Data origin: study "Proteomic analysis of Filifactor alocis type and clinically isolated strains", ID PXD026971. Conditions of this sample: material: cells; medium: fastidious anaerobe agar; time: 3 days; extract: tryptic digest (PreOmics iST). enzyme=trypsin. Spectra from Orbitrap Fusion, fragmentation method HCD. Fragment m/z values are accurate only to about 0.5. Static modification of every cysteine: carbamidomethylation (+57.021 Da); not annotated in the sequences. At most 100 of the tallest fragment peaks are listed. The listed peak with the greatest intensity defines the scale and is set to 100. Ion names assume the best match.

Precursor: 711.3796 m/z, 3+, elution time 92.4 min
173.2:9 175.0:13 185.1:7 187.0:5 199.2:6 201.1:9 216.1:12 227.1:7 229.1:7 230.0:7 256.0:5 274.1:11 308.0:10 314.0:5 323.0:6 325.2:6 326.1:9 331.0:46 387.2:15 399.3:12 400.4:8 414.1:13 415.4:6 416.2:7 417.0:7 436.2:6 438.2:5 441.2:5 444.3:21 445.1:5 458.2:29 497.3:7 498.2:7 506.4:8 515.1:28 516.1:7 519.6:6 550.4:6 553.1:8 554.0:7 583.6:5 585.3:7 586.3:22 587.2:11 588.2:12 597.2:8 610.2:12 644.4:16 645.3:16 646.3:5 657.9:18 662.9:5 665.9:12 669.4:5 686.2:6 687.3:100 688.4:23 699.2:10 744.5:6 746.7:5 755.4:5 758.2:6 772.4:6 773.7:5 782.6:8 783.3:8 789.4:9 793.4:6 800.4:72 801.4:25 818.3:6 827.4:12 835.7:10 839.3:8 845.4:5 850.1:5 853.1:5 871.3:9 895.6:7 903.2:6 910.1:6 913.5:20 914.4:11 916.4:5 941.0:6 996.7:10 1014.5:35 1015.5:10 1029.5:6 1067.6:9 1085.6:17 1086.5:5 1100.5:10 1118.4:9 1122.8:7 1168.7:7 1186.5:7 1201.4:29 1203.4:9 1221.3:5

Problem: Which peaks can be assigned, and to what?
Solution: {"y1 +R": 175.0, "y2 +V": 274.1, "y3 +I": 387.2, "y4 +A": 458.2, "y5 +Q": 586.3, "y6 +T": 687.3, "y7 +L": 800.4, "y8 +L": 913.5, "y9 +T": 1014.5, "y10 +A": 1085.6, "y11 +T": 1186.5, "y12++ +T": 644.4, "b2 +TN": 216.1, "b3 +D": 331.0, "b4 +I": 444.3, "b12": 1118.4, "b13++ +T": 610.2, "y6-H2O": 669.4, "y10-H2O": 1067.6, "b3-NH3": 314.0, "b13-H2O": 1201.4, "b14-H2O++": 657.9, "b5 or b11-H2O++": 515.1, "b4 13C": 445.1, "y5 13C": 587.2, "y6 13C": 688.4, "y7 13C": 801.4, "y8 13C": 914.4, "y9 13C": 1015.5, "y10 13C": 1086.5}

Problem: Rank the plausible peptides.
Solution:
1. TNDIAGDGTTTATLLTQAIVR 99%

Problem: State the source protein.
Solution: Chaperonin GroEL (groEL, D6GT67), residues 80 to 100.

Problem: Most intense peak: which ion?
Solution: m/z: 687.3 | Ion: y6 | Description: the last 6 residues (TQAIVR), charge 1+

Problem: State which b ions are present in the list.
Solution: b2, b3, b4, b12 and b13.

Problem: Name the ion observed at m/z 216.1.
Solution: The peak at m/z 216.1 belongs to b2, i.e. the first 2 residues (TN), charge 1+.